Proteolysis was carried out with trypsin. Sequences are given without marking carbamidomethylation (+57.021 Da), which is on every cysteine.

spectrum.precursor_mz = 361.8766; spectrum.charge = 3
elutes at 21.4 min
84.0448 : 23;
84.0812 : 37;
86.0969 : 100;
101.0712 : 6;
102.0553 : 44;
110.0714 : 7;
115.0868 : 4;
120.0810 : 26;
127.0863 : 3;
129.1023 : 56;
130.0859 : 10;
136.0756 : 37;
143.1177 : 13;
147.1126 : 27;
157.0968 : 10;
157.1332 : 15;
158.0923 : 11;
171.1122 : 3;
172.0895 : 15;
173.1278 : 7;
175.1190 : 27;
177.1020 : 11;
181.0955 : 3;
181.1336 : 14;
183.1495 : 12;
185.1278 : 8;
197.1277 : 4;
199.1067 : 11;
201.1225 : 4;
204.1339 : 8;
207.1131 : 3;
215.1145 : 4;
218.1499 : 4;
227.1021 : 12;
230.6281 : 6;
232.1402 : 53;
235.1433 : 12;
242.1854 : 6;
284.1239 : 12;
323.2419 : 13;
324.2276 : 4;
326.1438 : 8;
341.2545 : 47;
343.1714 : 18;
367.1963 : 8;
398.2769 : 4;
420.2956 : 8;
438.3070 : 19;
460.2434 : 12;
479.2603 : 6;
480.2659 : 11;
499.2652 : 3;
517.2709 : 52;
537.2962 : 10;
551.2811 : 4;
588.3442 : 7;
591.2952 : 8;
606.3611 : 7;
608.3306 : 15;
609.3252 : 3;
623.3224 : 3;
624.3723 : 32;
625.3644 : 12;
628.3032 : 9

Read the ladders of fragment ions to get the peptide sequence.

The neutral mass calculated from the precursor m/z 361.8766 and charge 3+ is 1082.608 Da.

Series: y; read from: C-terminus; start: water plus a proton (19.018):
y1 175.1190: +156.1012 = R
y2 232.1402: +57.0212 = G
y4 460.2434: +228.1032 = a gap that fits D + L/I, or E + V, or M + P, or N + N (order open)
y5 517.2709: +57.0275 = G
The whole peptide (MH+) lies 566.34 above the last y ion, matching residues left unassigned

b series, read from the N-terminus, starting from a proton (1.007):
b2 242.1854: +241.1781 = a gap that fits K + L/I (order open)
b3 341.2545: +99.0691 = V
b4 438.3070: +97.0525 = P
b? 624.3723: +186.0653 = a gap that fits W, or A + D, or E + G (order open)

Across the two ladders, b 438.3070 to the complement of y 517.2709: 129.04 = E

That gives <241.1781>VPEG<228.1032>GR; these steps do not settle the rest.

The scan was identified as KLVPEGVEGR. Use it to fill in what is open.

241.1781 = KL (calculated 241.179)
228.1032 = VE (calculated 228.111)
Peptide mass: 1082.608 Da (calculated).

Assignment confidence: 0.99
Labelled peaks:
84.04: imm(E-H2O)
84.08: imm(K-NH3)
86.10: imm(L/I)
102.06: imm(E)
129.10: int GV-CO
157.10: int GV
158.09: y1-NH3+
172.09: y3-H2O++
175.12: y1+
181.10: y3++
197.13: int VP
199.11: int PE-CO
215.11: y2-NH3+
227.10: int PE
230.63: y4++
232.14: y2+
242.19: b2+
284.12: int PEG
323.24: b3-H2O+
324.23: b3-NH3+
341.25: b3+
343.17: y3-H2O+
420.30: b4-H2O+
438.31: b4+
460.24: y4+
499.27: y5-H2O+
517.27: y5+
606.36: b6-H2O+
624.37: b6+
628.30: y6-H2O+